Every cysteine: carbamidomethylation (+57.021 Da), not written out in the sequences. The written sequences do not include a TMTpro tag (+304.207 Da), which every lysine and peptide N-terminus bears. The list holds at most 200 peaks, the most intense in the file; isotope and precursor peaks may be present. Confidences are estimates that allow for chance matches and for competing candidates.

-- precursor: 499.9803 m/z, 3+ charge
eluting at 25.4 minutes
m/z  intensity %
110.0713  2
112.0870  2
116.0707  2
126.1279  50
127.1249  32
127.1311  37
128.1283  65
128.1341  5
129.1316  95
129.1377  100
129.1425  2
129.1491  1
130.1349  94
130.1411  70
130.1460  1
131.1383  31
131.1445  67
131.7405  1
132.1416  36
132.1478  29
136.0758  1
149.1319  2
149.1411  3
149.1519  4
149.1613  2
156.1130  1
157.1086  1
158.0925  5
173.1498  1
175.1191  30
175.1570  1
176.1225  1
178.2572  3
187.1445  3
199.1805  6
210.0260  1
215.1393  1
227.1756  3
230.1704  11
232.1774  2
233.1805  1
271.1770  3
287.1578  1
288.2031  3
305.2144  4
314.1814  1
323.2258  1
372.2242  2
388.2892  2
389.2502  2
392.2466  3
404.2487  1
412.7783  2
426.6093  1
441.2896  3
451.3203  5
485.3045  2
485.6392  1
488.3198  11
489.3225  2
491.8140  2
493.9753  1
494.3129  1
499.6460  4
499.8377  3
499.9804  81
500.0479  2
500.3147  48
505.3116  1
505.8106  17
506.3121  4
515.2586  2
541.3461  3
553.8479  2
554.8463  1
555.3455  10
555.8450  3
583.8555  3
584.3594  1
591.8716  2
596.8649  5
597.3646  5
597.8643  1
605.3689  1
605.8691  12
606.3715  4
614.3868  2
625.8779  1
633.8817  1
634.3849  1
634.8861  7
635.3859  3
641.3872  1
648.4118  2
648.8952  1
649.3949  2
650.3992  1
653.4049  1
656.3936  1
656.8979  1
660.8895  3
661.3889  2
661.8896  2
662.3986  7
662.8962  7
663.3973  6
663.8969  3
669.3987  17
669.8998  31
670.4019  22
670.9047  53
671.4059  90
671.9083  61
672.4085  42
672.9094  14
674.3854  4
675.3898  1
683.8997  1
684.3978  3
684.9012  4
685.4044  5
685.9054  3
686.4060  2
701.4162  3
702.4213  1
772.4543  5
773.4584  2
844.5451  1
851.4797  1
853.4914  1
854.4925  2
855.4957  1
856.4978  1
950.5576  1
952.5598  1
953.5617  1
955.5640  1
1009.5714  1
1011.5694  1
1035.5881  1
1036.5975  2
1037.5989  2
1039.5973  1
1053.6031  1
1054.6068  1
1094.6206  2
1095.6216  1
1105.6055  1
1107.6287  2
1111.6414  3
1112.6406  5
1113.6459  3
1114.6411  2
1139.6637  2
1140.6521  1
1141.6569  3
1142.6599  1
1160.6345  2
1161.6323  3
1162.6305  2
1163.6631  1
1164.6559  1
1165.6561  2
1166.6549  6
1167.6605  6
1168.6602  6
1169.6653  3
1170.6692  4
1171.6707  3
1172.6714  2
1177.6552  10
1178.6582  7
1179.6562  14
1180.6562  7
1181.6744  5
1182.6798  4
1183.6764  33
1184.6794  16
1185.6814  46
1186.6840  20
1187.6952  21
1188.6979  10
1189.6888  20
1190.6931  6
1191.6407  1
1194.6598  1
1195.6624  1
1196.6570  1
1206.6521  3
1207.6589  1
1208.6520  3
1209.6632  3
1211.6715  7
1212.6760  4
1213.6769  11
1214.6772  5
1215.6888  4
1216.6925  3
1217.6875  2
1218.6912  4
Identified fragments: y1 175.1191; y2 288.2031; y3 389.2502; y4 488.3198; y6 674.3854; y7^2 553.8479; b1 392.2466; b2^2 412.7783; b3^2 441.2896; b4^2 505.8106; b5^2 555.3455; b6^2 605.8691; y1-H2O 157.1086; y1-NH3 158.0925; y2-NH3 271.1770; y3-NH3 372.2242; b6-H2O^2 596.8649; b7-H2O^2 653.4049; precursor-H2O^3 493.9753; precursor^3 499.9804; imm. R-NH3 112.0870; cleaved tag 305.2144; reporter ion 126.1279; reporter ion 127.1249; reporter ion 127.1311; reporter ion 128.1283; reporter ion 128.1341; reporter ion 129.1316; reporter ion 129.1377; reporter ion 129.1425; reporter ion 130.1349; reporter ion 130.1411; reporter ion 130.1460; reporter ion 131.1383; reporter ion 131.1445; reporter ion 132.1416; reporter ion 132.1478; y1 iso1 176.1225; y4 iso1 489.3225; precursor-H2O^3 iso1 494.3129; precursor^3 iso1 500.3147; b4^2 iso1 506.3121; b5^2 iso1 555.8450; b6-H2O^2 iso1 597.3646; b6-H2O^2 iso2 597.8643; b6^2 iso1 606.3715; y6 iso1 675.3898
Peptide candidates:
1. SKGEVTLR, 0.99
Modified residues: only the fixed ones; Molecular formula: C53[13C]14H118N14[15N]4O19; Calculated monoisotopic mass: 1496.9172 Da; Precursor mass error: +1.3 ppm; Explained intensity: 53%; Bonds covered: 7 of 7; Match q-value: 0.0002; Observed mass: 1496.919 Da; Order not shown by the fragments: none

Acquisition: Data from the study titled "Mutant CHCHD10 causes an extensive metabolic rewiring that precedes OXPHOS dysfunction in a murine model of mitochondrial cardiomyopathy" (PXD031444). Species sampled: Mus musculus. Conditions of this sample: material: heart. Proteins were subjected to digestion with trypsin. MS instrument: Orbitrap Fusion Lumos | fragmentation: HCD.